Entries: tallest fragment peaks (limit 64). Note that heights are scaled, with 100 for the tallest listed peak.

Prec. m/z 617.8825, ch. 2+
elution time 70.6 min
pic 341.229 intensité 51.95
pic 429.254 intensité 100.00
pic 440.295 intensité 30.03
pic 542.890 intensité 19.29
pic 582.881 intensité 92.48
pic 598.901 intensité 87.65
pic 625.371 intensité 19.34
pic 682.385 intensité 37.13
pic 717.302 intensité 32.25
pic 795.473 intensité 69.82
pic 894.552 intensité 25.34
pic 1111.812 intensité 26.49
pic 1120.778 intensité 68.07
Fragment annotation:
429.25: y4
625.37: y6 +PV
682.39: y7 +G
795.47: y8 +I
894.55: y9 +V
341.23: b3 +NIL
440.30: b4 +V
ID: NILVIGPVPGQK - high
PTMs: none | Molecular formula: C57H99N15O15 | Monoisotopic mass: 1233.7445 Da | Share of listed intensity explained: 51% | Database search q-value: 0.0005 | Neutral mass: 1233.750 Da | Order not shown by the fragments: N1-L3, P7-V8, P9-K12

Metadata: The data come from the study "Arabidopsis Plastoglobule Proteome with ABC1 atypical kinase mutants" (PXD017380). This one is from Arabidopsis thaliana. Proteolysis was carried out with trypsin. MS used: Q Exactive.